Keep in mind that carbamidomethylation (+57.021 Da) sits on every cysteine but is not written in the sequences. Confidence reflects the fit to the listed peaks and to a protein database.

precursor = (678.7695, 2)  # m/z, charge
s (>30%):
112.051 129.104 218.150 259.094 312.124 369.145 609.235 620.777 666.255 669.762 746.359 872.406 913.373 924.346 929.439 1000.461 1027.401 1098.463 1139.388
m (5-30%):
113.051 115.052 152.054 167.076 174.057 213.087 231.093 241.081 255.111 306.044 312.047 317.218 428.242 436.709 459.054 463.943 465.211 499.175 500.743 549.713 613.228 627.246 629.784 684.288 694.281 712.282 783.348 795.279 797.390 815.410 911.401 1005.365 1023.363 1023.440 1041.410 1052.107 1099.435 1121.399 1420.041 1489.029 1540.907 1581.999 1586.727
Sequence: EEAGGS[+79.9663]GGGEEVKA - near certain
Theoretical neutral mass: 1355.5242 Da | Precursor mass error: +0.2 ppm | Backbone bonds with an ion: 6 of 13 | Neutral mass: 1355.524 Da | Order not fixed by the main ion series: G7-E11, K13-A14
Assigned peaks:
y_2 218.150
a_2 231.093
b_2-H2O 241.081
b_2 259.094
b_3-H2O 312.124
y_3 317.218
b_4-H2O 369.145
y_4-H2O 428.242
y_10-H3PO4(2+) 436.709
y_11-H3PO4(2+) 465.211
y_12-H3PO4(2+) 500.743
b_8-H3PO4 627.246
precursor-H3PO4(2+) 629.784
precursor-H2O(2+) 669.762
y_8 746.359
y_10-H3PO4 872.406
y_9 913.373
y_11-H3PO4 929.439
y_12-H3PO4 1000.461
y_11 1027.401
b_12-H3PO4 1041.410
y_12 1098.463
b_12-H2O 1121.399
b_12 1139.388

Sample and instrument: Taxonomy: Arabidopsis thaliana. Protease used: trypsin. Acquisition was done on TripleTOF 5600.